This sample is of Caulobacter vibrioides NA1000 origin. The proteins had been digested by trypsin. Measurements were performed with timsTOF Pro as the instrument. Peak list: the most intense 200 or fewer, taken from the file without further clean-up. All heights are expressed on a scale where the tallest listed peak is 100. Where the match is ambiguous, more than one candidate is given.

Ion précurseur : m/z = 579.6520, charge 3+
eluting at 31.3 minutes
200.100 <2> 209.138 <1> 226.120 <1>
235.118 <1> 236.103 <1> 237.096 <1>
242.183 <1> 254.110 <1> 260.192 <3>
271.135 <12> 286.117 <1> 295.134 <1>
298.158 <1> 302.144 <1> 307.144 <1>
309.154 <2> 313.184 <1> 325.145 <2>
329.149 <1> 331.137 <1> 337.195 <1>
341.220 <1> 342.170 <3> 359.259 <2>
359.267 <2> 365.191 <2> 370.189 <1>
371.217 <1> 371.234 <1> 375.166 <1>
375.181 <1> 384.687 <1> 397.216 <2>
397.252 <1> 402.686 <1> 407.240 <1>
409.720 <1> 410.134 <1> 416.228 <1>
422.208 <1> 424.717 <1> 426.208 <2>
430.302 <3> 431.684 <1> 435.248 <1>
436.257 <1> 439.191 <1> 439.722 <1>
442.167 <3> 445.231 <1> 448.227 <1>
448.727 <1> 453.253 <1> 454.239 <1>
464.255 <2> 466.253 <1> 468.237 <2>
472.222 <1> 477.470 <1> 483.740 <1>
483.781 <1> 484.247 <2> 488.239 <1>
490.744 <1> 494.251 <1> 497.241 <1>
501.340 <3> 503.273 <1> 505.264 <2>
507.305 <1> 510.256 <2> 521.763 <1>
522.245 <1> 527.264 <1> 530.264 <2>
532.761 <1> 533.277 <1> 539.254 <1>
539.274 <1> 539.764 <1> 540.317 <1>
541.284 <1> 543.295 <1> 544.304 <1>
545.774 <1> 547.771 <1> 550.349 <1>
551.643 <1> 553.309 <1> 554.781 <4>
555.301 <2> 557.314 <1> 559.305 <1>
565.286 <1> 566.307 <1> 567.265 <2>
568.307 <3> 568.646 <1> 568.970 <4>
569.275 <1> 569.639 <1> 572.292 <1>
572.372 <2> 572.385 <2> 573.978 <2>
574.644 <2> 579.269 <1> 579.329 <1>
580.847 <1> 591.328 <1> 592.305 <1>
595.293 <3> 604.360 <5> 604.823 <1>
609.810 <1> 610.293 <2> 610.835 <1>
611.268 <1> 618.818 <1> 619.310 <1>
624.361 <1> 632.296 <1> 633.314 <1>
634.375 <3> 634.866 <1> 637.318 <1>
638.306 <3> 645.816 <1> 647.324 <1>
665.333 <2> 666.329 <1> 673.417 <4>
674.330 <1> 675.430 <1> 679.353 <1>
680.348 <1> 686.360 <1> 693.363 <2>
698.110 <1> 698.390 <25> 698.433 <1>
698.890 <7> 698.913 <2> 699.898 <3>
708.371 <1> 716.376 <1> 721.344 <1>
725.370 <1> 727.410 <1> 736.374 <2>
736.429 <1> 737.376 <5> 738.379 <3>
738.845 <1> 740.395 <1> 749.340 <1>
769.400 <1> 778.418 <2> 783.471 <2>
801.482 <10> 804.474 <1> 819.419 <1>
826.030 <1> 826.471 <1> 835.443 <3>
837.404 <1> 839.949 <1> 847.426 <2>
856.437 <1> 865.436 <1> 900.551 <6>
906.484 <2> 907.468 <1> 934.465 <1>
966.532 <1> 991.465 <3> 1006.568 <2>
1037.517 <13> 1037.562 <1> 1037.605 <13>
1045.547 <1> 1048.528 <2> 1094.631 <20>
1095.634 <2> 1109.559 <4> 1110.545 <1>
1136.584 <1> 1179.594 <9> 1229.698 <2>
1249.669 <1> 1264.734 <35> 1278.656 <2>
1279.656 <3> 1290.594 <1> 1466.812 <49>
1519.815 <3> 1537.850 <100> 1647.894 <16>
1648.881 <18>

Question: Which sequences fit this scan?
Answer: AQAAMGIGHVQTAAAVLK
Confidence: 0.99

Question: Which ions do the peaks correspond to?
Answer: 200.10 b2+; 254.11 b3-NH3+; 260.19 y2+; 271.14 b3+; 313.18 internal-AAAV; 325.15 b4-NH3+; 359.27 y3+; 365.19 internal-HVQ; 407.24 internal-IGHV; 430.30 y4+; 501.34 y5+; 532.76 b11++; 572.37 y6+; 573.98 parent-NH3+++; 604.36 y12++; 609.81 b13-H2O++; 610.29 b13-NH3++; 618.82 b13++; 624.36 y13-NH3++; 645.82 b14-NH3++; 673.42 y7+; 698.39 y14++; 698.89 y14++ isotope; 783.47 y8-H2O+; 801.48 y8+; 837.40 b9+; 900.55 y9+; 1037.61 y10+; 1094.63 y11+; 1095.63 y11+ isotope; 1264.73 y13+; 1466.81 y15+; 1537.85 y16+; 1647.89 y17-H2O+; 1648.88 y17-NH3+

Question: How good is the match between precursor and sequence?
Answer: The calculated m/z is 579.6541, so the error is -3.5 ppm.

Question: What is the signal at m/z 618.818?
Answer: At m/z 618.818: b13++, corresponding to the first 13 residues (AQAAMGIGHVQTA), charge 2+.

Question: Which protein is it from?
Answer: Aldehyde dehydrogenase (CCNA_00424, A0A0H3C6U9), residues 102 to 119.